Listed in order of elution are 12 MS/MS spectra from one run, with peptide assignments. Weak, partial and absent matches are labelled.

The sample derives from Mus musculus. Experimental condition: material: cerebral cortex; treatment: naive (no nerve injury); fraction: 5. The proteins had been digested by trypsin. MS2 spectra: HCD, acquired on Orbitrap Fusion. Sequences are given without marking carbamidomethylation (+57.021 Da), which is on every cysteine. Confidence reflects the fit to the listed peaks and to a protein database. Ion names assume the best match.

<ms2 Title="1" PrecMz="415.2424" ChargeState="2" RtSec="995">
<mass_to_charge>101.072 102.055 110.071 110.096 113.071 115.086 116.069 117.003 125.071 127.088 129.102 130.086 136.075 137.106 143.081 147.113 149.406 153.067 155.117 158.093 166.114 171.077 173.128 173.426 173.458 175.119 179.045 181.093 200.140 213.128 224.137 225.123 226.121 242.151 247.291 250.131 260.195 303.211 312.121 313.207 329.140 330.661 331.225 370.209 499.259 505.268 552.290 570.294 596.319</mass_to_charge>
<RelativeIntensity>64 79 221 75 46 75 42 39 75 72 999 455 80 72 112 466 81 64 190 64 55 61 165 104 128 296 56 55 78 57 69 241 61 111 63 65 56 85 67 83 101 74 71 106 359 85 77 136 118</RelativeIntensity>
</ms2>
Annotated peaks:
- imm(Q), 101.072
- imm(E), 102.055
- y1-H2O, 129.102
- y1-NH3, 130.086
- y1, 147.113
- b2-H2O, 224.137
- b2-NH3, 225.123
- b2, 242.151
- b4++, 250.131
- y2, 260.195
- b3, 370.209
- b4, 499.259
- b5, 570.294
Best hit: [Delta:H(2)C(2)]-SKQEALK, probability 85%
Intensity explained: 50% | Measured neutral mass: 828.470 Da

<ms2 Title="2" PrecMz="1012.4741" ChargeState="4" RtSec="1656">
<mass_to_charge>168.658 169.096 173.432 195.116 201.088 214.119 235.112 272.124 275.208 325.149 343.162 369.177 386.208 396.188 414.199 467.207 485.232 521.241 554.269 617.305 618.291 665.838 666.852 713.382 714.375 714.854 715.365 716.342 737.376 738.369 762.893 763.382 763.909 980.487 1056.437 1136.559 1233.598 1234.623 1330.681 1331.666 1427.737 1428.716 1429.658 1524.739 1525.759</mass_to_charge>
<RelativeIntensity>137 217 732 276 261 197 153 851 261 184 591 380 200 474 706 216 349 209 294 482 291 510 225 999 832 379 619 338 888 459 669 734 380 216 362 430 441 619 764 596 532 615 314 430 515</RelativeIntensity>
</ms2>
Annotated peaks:
- int AE, 201.088
- int NV, 214.119
- b3, 272.124
- y2, 275.208
- b4-H2O, 325.149
- b4, 343.162
- b5-H2O, 396.188
- b5, 414.199
- b6, 485.232
- int PPYY, 521.241
- y10++, 617.305
- int PPPYY, 618.291
- y11++, 665.838
- y6, 713.382
- y12++, 714.375
- y13++, 762.893
- y9, 1136.559
- y10, 1233.598
- y11, 1330.681
- y12, 1427.737
Best hit: AAEAAASAYYNPGNPHNVYM[Oxidation]PTSQPPPPPYYPPEDKK selected as M+1, probability 50%; alternatively AAEAAASAYYNP[Oxidation]GNPHNVYMPTSQPPPPPYYPPEDKK selected as M+1, probability 30%
Too few site-determining ions to place the modification firmly.
Measured neutral mass: 4045.867 Da (M+1 peak)

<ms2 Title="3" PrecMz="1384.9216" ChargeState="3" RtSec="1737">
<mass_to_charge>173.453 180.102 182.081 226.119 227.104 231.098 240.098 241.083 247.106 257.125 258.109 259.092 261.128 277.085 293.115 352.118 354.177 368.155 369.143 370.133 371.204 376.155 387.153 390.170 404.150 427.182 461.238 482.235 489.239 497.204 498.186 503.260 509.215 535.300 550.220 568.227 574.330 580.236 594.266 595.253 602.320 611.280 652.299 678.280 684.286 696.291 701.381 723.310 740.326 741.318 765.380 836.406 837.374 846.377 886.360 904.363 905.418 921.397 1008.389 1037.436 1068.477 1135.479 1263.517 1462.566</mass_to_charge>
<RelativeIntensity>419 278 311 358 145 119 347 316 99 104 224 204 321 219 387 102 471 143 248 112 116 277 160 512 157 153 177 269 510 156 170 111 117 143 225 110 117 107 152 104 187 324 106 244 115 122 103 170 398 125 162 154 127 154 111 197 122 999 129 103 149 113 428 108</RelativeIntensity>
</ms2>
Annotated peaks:
- y1, 182.081
- b2, 261.128
- y2-H2O, 293.115
- int QQP, 354.177
- int EQE-H2O, 369.143
- int M[Oxidation]EV, 376.155
- int EQE, 387.153
- b3, 390.170
- int EPEA, 427.182
- int QQPQ, 482.235
- b4, 489.239
- int HDQQ, 509.215
- y4-H2O, 550.220
- y4, 568.227
- a5, 574.330
- b5, 602.320
- int PQQQE, 611.280
- y5-H2O, 678.280
- int PEAEEQ, 684.286
- y5, 696.291
- int PQQQEE, 740.326
- b6, 765.380
- b7, 836.406
- y7-NH3, 904.363
- y7, 921.397
- y21-NH3++, 1263.517
Best hit: LM[Oxidation]EVLYASDEQEGQTEEPEAEEQAHDQQPQQQEEY selected as M+1, probability 90%
Intensity explained: 55% | From protein: Microtubule-associated protein RP/EB family member 2 (Mapre2, Q8R001) | Organism: Mus musculus | Measured neutral mass: 4151.743 Da (M+1 peak)

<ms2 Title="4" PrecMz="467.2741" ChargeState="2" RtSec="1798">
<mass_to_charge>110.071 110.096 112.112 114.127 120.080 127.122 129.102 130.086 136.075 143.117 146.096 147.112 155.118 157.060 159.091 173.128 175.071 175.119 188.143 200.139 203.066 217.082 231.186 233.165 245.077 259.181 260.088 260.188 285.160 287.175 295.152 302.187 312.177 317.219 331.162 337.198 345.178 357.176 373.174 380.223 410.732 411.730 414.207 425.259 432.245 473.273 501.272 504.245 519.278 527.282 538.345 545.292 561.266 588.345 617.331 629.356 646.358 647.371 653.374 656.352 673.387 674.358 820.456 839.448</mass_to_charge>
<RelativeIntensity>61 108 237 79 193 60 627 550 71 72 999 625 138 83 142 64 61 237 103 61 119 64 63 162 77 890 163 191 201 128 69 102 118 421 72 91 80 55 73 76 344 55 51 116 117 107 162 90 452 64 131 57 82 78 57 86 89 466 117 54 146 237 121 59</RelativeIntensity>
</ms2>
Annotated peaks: no ion series assigned
Best hit: no reliable match
Measured neutral mass: 932.534 Da

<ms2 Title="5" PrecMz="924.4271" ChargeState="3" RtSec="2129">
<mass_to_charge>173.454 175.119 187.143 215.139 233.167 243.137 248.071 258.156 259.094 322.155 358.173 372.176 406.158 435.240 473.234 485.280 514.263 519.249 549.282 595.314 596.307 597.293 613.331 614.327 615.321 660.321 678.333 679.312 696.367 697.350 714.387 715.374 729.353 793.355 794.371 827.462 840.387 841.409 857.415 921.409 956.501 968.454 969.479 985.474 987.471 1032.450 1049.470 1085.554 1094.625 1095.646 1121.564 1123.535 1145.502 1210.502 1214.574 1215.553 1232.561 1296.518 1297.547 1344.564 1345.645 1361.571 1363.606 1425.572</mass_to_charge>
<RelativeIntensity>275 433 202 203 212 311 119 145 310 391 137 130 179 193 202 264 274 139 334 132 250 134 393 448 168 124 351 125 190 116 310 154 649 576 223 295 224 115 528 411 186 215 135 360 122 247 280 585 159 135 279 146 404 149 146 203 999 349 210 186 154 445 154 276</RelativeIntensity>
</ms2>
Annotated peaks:
- y1, 175.119
- int TI-CO, 187.143
- int TI, 215.139
- int SC, 248.071
- y2-CH4SO, 258.156
- int EE, 259.094
- y2, 322.155
- b3, 358.173
- int IEE, 372.176
- y3, 435.240
- y4-CH4SO, 485.280
- b5, 514.263
- int IEEF, 519.249
- y4, 549.282
- b6-H2O, 595.314
- b6-NH3, 596.307
- b6, 613.331
- y5-CH4SO, 614.327
- y5-H2O, 660.321
- y5, 678.333
- b7-H2O, 696.367
- b7-NH3, 697.350
- b7, 714.387
- b13-NH3++, 729.353
- y6, 793.355
- b8, 827.462
- y7-CH4SO, 857.415
- y7, 921.409
- b9, 956.501
- y8-CH4SO, 985.474
- y8-NH3, 1032.450
- y8, 1049.470
- b10, 1085.554
- y9-CH4SO, 1145.502
- y10, 1296.518
- y11-CH4SO, 1361.571
- y11, 1425.572
Best hit: NKDGVVTIEEFIESCQQDENIM[Oxidation]R selected as M+1, probability 99%
Intensity explained: 66% | From protein: A-type potassium channel modulatory protein KCNIP2 (Kcnip2, Q9JJ69) | Organism: Mus musculus | Measured neutral mass: 2770.259 Da (M+1 peak)

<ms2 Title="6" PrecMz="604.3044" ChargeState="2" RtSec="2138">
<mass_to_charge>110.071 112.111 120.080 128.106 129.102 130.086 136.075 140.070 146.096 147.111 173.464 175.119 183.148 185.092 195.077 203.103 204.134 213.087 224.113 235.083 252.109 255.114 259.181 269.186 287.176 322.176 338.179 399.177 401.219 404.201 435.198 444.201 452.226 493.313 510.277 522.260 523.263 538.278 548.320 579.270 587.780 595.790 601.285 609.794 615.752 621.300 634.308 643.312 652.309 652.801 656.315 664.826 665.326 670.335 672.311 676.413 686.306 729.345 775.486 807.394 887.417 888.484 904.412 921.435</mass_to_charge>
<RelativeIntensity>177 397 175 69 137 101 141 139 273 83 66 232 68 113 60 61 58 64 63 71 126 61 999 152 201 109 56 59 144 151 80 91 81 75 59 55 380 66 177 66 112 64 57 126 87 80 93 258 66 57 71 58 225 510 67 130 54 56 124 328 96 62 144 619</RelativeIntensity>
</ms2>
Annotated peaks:
- imm(H), 110.071
- imm(F), 120.080
- imm(Y), 136.075
- a1, 146.096
- y1, 175.119
- int NH-CO, 224.113
- int NH, 252.109
- a2, 259.181
- b2, 287.176
- y2, 338.179
- int NHF, 399.177
- b3, 401.219
- y6++, 404.201
- y3-NH3, 435.198
- y3, 452.226
- y4, 523.263
- b4, 538.278
- p-NH3++, 595.790
- y5, 670.335
- y6, 807.394
- y7-NH3, 904.412
- y7, 921.435
Best hit: [Delta:H(2)C(2)]-FLNHFANYR, probability 90%
Intensity explained: 55% | From protein: NADH dehydrogenase [ubiquinone] 1 alpha subcomplex subunit 9, mitochondrial (Ndufa9, Q9DC69) | Organism: Mus musculus | Measured neutral mass: 1206.594 Da

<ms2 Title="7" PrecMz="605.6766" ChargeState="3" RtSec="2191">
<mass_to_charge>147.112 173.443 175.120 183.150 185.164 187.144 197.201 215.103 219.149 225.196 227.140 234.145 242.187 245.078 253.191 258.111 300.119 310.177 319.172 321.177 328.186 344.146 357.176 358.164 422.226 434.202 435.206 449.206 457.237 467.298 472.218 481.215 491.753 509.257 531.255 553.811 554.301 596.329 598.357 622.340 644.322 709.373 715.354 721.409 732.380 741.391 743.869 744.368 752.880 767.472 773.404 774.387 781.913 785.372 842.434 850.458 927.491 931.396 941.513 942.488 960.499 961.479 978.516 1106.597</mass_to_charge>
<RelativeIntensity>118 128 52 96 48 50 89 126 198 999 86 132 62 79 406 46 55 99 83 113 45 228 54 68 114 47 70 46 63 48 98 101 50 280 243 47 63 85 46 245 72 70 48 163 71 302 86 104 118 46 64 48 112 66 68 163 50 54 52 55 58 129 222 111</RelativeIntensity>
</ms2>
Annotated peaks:
- y1, 147.112
- int VD, 215.103
- a2, 225.196
- y2, 234.145
- int LK, 242.187
- int DE, 245.078
- b2, 253.191
- int QE, 258.111
- y3, 321.177
- int IVD, 328.186
- int VDE, 344.146
- int QEV, 357.176
- int DEL, 358.164
- y4, 422.226
- y5, 509.257
- y10++, 553.811
- b5, 596.329
- y6, 622.340
- y7, 721.409
- y13++, 732.380
- y14-NH3++, 773.404
- y14++, 781.913
- y8, 850.458
- y9-H2O, 960.499
- y9-NH3, 961.479
- y9, 978.516
- y10, 1106.597
Best hit: [Delta:H(2)C(2)]-IIVDELKQEVISTSSK, probability 85%
Intensity explained: 58% | From protein: Small ribosomal subunit protein RACK1 (Rack1, P68040) | Organism: Mus musculus | Measured neutral mass: 1814.008 Da

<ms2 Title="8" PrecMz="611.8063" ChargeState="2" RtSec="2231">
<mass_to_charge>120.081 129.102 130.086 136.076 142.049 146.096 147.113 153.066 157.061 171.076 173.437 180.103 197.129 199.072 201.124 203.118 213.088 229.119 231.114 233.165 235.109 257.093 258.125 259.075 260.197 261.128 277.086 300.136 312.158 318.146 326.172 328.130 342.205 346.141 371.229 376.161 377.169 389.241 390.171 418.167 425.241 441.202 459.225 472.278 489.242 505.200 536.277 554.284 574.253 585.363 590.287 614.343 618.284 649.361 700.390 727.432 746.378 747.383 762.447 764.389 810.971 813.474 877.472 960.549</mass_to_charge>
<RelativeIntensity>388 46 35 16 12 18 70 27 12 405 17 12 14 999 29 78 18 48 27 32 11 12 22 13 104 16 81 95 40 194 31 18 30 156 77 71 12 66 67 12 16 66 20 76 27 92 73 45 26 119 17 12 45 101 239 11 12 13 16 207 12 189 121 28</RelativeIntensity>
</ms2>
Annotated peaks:
- imm(F), 120.081
- y1-H2O, 129.102
- y1-NH3, 130.086
- b1, 142.049
- y1, 147.113
- a2, 171.076
- b2, 199.072
- int ID-CO, 201.124
- int ID, 229.119
- int M[Oxidation]E-H2O, 259.075
- y2, 260.197
- int LM[Oxidation], 261.128
- int M[Oxidation]E, 277.086
- a3, 318.146
- b3-H2O, 328.130
- int IDL, 342.205
- b3, 346.141
- y3-H2O, 371.229
- y3, 389.241
- int LM[Oxidation]E, 390.171
- b4, 459.225
- y4-CH4SO, 472.278
- int IDLM[Oxidation], 489.242
- int DLM[Oxidation]E, 505.200
- y4, 536.277
- b5, 574.253
- y5-CH4SO, 585.363
- y5, 649.361
- y6-CH4SO, 700.390
- y6-H2O, 746.378
- y6, 764.389
- y7-CH4SO, 813.474
- y7, 877.472
- y8-CH4SO, 960.549
Best hit: [Delta:H(2)C(2)]-DGFIDLM[Oxidation]ELK, probability 85%
Intensity explained: 83% | Measured neutral mass: 1221.598 Da

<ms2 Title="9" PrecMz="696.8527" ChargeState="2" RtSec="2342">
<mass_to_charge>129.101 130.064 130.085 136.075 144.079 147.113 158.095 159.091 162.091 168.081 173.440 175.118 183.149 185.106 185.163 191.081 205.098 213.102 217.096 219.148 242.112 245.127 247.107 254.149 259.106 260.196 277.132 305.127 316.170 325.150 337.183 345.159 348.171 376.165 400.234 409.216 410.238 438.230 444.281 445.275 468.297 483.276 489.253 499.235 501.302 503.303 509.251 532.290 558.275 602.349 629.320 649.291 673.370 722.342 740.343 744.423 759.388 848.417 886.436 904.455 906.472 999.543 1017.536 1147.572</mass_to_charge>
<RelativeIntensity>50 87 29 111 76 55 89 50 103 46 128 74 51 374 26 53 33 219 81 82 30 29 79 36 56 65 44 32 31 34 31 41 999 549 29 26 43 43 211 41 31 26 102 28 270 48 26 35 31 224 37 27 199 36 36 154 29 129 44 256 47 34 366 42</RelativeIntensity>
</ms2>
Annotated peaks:
- y1-H2O, 129.101
- y1-NH3, 130.085
- imm(Y), 136.075
- y1, 147.113
- imm(W), 159.091
- a1, 162.091
- int GPS, 242.112
- y2, 260.196
- int LCA, 345.159
- a2, 348.171
- b2, 376.165
- y4, 444.281
- b3, 489.253
- y5, 501.302
- y6, 602.349
- y8, 744.423
- y9-H2O, 886.436
- y9, 904.455
- y10, 1017.536
Best hit: [Delta:H(2)C(2)]-YWLCAATGPSIK, probability 80%
Measured neutral mass: 1391.691 Da

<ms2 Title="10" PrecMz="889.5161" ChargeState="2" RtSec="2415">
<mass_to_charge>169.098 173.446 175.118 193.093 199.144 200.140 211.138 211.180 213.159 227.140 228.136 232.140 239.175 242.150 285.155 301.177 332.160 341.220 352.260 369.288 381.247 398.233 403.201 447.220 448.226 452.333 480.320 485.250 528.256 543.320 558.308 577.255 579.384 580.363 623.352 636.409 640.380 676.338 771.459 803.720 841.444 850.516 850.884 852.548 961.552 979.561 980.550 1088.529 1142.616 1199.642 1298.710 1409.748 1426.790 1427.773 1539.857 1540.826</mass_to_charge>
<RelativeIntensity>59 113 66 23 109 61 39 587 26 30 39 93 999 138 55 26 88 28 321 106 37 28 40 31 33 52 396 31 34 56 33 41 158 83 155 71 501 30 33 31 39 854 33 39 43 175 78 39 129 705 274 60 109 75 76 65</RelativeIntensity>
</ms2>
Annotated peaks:
- y1, 175.118
- int QV-CO, 200.140
- a2, 211.180
- int QV, 228.136
- y2, 232.140
- b2, 239.175
- int IQ, 242.150
- int QVG, 285.155
- int IQV, 341.220
- b3, 352.260
- b4, 480.320
- y5, 543.320
- b5, 579.384
- y6-NH3, 623.352
- b6, 636.409
- y6, 640.380
- y8, 850.516
- y9-H2O, 961.552
- y9, 979.561
- y10, 1142.616
- y11, 1199.642
- y12, 1298.710
- y13-NH3, 1409.748
- y13, 1426.790
- y14, 1539.857
Best hit: [Delta:H(2)C(2)]-VLIQVGYEPLPPTIGR, probability 90%
Intensity explained: 80% | From protein: Mitochondrial carrier homolog 2 (Mtch2, Q791V5) | Organism: Mus musculus | Measured neutral mass: 1777.018 Da

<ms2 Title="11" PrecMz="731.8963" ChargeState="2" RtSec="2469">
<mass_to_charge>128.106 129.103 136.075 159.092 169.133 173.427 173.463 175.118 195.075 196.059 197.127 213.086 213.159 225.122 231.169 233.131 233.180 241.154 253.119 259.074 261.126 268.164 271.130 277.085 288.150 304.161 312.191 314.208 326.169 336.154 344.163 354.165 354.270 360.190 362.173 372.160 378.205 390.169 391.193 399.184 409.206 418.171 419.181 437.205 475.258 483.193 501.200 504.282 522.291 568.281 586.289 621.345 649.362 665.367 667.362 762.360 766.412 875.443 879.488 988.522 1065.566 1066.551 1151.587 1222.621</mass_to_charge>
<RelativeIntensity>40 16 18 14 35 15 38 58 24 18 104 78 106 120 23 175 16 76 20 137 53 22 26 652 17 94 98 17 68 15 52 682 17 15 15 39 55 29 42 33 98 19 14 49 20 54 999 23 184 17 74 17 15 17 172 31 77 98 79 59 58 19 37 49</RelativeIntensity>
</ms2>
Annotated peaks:
- imm(Y), 136.075
- y1, 175.118
- a2, 213.159
- b2, 241.154
- y2, 304.161
- b3, 312.191
- b4, 475.258
- y6, 762.360
- y7, 875.443
- y8, 988.522
- y9, 1151.587
- y10, 1222.621
Best hit: [Delta:H(2)C(2)]-TLAYIITELDER, probability 40%
Measured neutral mass: 1461.778 Da

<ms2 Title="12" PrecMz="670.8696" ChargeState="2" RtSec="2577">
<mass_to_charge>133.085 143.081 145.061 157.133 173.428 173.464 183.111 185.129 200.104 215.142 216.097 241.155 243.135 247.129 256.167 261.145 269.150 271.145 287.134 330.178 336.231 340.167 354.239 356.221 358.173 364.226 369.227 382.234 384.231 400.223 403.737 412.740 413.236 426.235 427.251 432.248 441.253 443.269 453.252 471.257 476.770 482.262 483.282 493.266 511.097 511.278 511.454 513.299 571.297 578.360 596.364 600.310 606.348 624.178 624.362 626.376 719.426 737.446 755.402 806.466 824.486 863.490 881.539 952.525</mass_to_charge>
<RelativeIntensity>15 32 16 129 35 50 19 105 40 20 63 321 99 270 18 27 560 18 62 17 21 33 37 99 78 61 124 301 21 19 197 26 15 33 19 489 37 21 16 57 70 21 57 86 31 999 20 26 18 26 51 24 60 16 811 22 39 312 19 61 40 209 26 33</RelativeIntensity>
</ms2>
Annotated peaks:
- int AA, 143.081
- int SG, 145.061
- int AL-CO, 157.133
- int AL, 185.129
- int GAA, 200.104
- int IE-CO, 215.142
- int SGA, 216.097
- a2, 241.155
- int IE, 243.135
- y2, 247.129
- int AAL, 256.167
- b2, 269.150
- int SGAA, 287.134
- a3, 354.239
- int LIE, 356.221
- b3-H2O, 364.226
- b3, 382.234
- a4, 483.282
- b4-H2O, 493.266
- b4, 511.278
- a5, 596.364
- b5-H2O, 606.348
- b5, 624.362
- b6, 737.446
- b7-H2O, 806.466
- b7, 824.486
- b8-H2O, 863.490
Best hit: [Delta:H(2)C(2)]-ELIEIISGAAALD, probability 90%
Intensity explained: 73% | Measured neutral mass: 1339.725 Da